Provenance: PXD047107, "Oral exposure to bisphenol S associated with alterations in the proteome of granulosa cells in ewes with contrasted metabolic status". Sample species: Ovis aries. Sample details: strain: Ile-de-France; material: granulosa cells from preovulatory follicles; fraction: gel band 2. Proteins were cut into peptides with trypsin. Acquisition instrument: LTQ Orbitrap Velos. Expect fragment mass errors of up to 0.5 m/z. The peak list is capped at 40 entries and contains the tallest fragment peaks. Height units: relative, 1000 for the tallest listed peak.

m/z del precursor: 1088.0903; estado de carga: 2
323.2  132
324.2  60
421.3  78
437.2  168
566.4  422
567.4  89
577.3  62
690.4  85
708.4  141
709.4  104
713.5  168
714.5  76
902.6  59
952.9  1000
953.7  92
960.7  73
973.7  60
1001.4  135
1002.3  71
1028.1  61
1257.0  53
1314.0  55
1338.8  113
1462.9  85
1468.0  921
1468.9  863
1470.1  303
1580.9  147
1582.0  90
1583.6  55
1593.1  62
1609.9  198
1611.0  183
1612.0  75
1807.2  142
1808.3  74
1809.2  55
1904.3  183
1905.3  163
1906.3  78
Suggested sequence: C[+71.0371]PPPELPGGPSVFIFPPKPK - 0.90
Chemical formula: C105H159N23O25S; Explained intensity: 77%; Residues whose order the peaks leave open: P4-E5, P7-G8, P10-V12, F13-I14, P16-K20
Annotation:
952.9,y18^2
1468.0,y14
1468.9,y14 isotope
566.4,y5
1609.9,b15
1611.0,b15 isotope
1904.3,y18
713.5,y6
1905.3,y18 isotope
1580.9,y15
1807.2,y17
708.4,b6
1001.4,y19^2
1582.0,y15 isotope
567.4,y5 isotope
1462.9,b14
690.4,b6-18
714.5,y6 isotope
1808.3,y17 isotope
577.3,b5-18
973.7,y8
1314.0,y12
1257.0,y11